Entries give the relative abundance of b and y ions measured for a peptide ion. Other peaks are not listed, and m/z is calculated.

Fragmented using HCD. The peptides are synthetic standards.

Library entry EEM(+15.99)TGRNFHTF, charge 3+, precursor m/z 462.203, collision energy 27
[166.09,47] "y1+"
[259.09,3] "b2+"
[267.13,50] "y2+"
[404.19,6] "y3+"
[411.21,4] "y6++"
[439.72,65] "y7++"
[490.24,100] "y8++"
[551.26,7] "y4+"
[563.76,55] "y9++"
[610.26,11] "b10++"
[628.28,12] "y10++"
[665.30,4] "y5+"
[878.43,6] "y7+"

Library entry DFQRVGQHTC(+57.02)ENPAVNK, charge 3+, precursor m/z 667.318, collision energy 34
[147.11,20] "y1+"
[261.16,43] "y2+"
[263.10,3] "b2+"
[360.22,9] "y3+"
[466.22,3] "y8++"
[484.74,9] "b8++"
[528.31,10] "y5+"
[535.26,4] "b9++"
[547.26,6] "b4+"
[585.27,4] "y10++"
[615.28,7] "b10++"
[642.36,3] "y6+"
[646.33,8] "b5+"
[679.80,21] "b11++"
[703.35,5] "b6+"
[736.82,100] "b12++"
[785.35,16] "b13++"
[820.87,26] "b14++"
[831.41,25] "b7+"
[870.40,5] "b15++"
[931.43,7] "y8+"
[968.47,9] "b8+"
[1032.48,5] "y9+"
[1069.52,4] "b9+"
[1472.63,4] "b12+"

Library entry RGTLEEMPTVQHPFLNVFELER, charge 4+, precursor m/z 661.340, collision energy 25
[175.12,4] "y1+"
[279.16,3] "b5++"
[304.16,2] "y2+"
[343.68,8] "b6++"
[347.18,9] "y5++"
[396.72,2] "y6++"
[409.20,2] "b7++"
[417.25,9] "y3+"
[428.26,8] "b4+"
[546.29,20] "y4+"
[557.30,15] "b5+"
[609.32,55] "y15+++"
[632.34,7] "y10++"
[650.67,3] "b17+++"
[653.00,4] "y16+++"
[686.35,96] "b6+"
[693.36,30] "y5+"
[700.87,3] "y11++"
[764.90,4] "y12++"
[792.43,6] "y6+"
[812.40,2] "b14++"
[814.43,8] "y13++"
[817.39,43] "b7+"
[864.96,14] "y14++"
[868.94,7] "b15++"
[906.47,4] "y7+"
[913.48,100] "y15++"
[925.96,28] "b16++"
[975.50,13] "b17++"
[979.00,3] "y16++"
[1019.55,2] "y8+"
[1043.52,2] "y17++"
[1049.03,1] "b18++"
[1263.67,7] "y10+"
[1400.73,1] "y11+"

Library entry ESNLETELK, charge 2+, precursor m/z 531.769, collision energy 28
[147.11,19] "y1+"
[217.08,8] "b2+"
[260.20,25] "y2+"
[331.12,8] "b3+"
[366.71,3] "y6++"
[389.24,9] "y3+"
[423.73,4] "y7++"
[444.21,2] "b4+"
[467.25,2] "y8++"
[490.29,64] "y4+"
[573.25,1] "b5+"
[619.33,100] "y5+"
[732.41,29] "y6+"
[846.46,27] "y7+"
[933.49,8] "y8+"